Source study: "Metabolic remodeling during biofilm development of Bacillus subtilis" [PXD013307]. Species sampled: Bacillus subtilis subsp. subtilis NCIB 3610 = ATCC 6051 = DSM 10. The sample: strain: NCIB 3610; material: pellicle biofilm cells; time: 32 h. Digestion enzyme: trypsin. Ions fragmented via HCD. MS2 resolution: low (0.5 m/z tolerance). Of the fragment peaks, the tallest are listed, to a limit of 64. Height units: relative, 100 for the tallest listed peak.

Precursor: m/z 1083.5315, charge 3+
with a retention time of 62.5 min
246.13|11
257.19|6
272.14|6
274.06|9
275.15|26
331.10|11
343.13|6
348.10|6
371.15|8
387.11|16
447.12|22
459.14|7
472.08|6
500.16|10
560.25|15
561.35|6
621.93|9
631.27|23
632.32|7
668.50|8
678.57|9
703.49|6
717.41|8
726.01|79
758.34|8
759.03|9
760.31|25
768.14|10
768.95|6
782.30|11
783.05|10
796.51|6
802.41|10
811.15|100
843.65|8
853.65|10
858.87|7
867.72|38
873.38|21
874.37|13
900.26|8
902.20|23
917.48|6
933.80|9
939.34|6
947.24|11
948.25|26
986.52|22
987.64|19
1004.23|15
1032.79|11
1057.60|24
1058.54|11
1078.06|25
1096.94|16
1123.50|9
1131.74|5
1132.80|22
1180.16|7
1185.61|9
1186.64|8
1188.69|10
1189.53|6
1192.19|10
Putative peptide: GDVDIDDHHTTEDIGIC(+57.02)LGQALLEALGDKK [99%]
Modifications: carbamidomethylation on C17
Molecular formula: C137H222N38O51S
Theoretical neutral mass: 3247.5667 Da
Cleavages seen: 18 of 29
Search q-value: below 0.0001
Order not fixed by the main ion series: G1-V3, D6-D13, G27-D28
Ions assigned:
246.13|11 [n/a]
257.19|6 [y2-H2O]
272.14|6 [b3]
274.06|9 [n/a]
275.15|26 [y2]
331.10|11 [n/a]
343.13|6 [n/a]
348.10|6 [n/a]
371.15|8 [n/a]
387.11|16 [b4]
447.12|22 [y4]
459.14|7 [n/a]
472.08|6 [n/a]
500.16|10 [b5]
560.25|15 [y5]
561.35|6 [y5 isotope]
621.93|9 [y12 2+]
631.27|23 [y6]
632.32|7 [y6 isotope]
668.50|8 [n/a]
678.57|9 [y13 2+]
703.49|6 [n/a]
717.41|8 [n/a]
726.01|79 [b13 2+]
758.34|8 [y14 2+]
759.03|9 [n/a]
760.31|25 [y7]
768.14|10 [n/a]
768.95|6 [n/a]
782.30|11 [b14 2+]
783.05|10 [n/a]
796.51|6 [n/a]
802.41|10 [n/a]
811.15|100 [b15 2+]
843.65|8 [y16 2+]
853.65|10 [n/a]
858.87|7 [n/a]
867.72|38 [b16 2+]
873.38|21 [y8]
874.37|13 [y8 isotope]
900.26|8 [n/a]
902.20|23 [n/a]
917.48|6 [n/a]
933.80|9 [n/a]
939.34|6 [n/a]
947.24|11 [b17 2+]
948.25|26 [n/a]
986.52|22 [y9]
987.64|19 [n/a]
1004.23|15 [b9 or b18 2+]
1032.79|11 [b19 2+]
1057.60|24 [y10]
1058.54|11 [y10 isotope]
1078.06|25 [n/a]
1096.94|16 [b20 2+]
1123.50|9 [n/a]
1131.74|5 [n/a]
1132.80|22 [n/a]
1180.16|7 [n/a]
1185.61|9 [y11]
1186.64|8 [y11 isotope]
1188.69|10 [b22 2+]
1189.53|6 [n/a]
1192.19|10 [n/a]